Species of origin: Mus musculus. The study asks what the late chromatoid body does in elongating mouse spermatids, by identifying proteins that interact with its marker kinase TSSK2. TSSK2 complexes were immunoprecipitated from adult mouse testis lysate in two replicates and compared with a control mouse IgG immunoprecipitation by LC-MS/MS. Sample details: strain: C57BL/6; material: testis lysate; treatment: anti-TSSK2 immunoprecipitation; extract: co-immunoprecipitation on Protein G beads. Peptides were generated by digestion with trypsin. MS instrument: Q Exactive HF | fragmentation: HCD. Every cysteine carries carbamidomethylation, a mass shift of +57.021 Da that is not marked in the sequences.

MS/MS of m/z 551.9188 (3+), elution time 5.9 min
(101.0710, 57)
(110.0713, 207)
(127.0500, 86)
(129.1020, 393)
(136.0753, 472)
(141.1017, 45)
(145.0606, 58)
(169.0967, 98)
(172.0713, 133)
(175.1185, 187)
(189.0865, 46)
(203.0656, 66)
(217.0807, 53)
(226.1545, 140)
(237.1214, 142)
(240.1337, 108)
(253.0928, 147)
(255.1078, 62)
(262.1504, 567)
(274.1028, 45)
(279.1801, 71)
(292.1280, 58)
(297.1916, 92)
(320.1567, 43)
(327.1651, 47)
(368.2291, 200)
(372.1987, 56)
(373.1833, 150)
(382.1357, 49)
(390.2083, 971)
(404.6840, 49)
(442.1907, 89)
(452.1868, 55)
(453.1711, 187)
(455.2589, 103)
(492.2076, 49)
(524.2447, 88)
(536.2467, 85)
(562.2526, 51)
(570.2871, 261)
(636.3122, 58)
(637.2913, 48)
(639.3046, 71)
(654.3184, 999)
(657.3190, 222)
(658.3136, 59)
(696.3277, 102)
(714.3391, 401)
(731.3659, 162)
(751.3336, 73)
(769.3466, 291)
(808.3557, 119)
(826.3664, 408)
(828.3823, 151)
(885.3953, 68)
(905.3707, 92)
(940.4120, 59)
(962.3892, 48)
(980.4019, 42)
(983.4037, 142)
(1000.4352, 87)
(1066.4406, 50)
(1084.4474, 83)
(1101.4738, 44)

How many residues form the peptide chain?
Residue count: 16.

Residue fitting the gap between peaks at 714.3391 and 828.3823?
The gap is 114.0432, which matches asparagine (N), residue mass 114.0429.

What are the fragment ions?
175.1185 -> y1 | 262.1504 -> y2 | 390.2083 -> y3 | 654.3184 -> y5 | 769.3466 -> y6 | 826.3664 -> y7 | 940.4120 -> y8 | 226.1545 -> b2 | 297.1916 -> b3 | 368.2291 -> b4 | 455.2589 -> b5 | 570.2871 -> b6 | 657.3190 -> b7 | 714.3391 -> b8 | 828.3823 -> b9 | 1000.4352 -> b11 | 1101.4738 -> b12 | 372.1987 -> y3-H2O | 373.1833 -> y3-NH3 | 536.2467 -> y4-NH3 | 636.3122 -> y5-H2O | 637.2913 -> y5-NH3 | 751.3336 -> y6-H2O | 808.3557 -> y7-H2O | 404.6840 -> y7-H2O(2+) | 980.4019 -> y9-NH3 | 279.1801 -> b3-H2O | 639.3046 -> b7-H2O | 320.1567 -> b7-H2O(2+) | 696.3277 -> b8-H2O | 983.4037 -> b11-NH3 | 492.2076 -> b11-NH3(2+) | 127.0500 -> internal-SG-H2O | 141.1017 -> internal-PA-CO | 145.0606 -> internal-SG | 169.0967 -> internal-PA | 172.0713 -> internal-GN | 189.0865 -> internal-DT-CO | 203.0656 -> internal-SD | 217.0807 -> internal-DT | 240.1337 -> internal-PAA | 274.1028 -> internal-ASD | 292.1280 -> internal-YQ | 327.1651 -> internal-PAAS | 442.1907 -> internal-PAASD | 101.0710 -> imm. Q | 136.0753 -> imm. Y

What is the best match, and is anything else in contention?
KPAASDSGNGDTYQSR
Estimated probability: 0.99

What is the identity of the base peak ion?
That's y5 at m/z 654.3184, in other words the last 5 residues (TYQSR), charge 1+.

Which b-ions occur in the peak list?
b2, b3, b4, b5, b6, b7, b8, b9, b11 and b12.

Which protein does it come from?
ATP-dependent RNA helicase DDX4 (Ddx4, Q61496), residues 161 to 176.